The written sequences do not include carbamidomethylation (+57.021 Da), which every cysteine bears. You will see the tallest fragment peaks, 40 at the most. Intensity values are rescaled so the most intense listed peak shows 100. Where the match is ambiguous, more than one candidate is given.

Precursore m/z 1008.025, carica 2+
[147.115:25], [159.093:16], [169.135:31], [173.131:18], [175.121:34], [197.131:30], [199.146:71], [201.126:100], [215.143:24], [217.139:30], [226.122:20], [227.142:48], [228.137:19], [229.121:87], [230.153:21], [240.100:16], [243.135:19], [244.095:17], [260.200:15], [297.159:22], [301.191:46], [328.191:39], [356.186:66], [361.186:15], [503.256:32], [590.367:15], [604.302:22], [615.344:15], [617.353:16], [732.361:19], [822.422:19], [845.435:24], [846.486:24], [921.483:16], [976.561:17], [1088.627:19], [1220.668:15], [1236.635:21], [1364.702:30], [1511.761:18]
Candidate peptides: no reliable match
Neutral mass: 2014.035 Da

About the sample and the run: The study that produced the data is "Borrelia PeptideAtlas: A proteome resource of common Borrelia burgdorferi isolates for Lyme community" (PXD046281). The biological material was derived from Borreliella burgdorferi. Sample conditions: strain: B31; time: stationary phase; method: Q Exactive.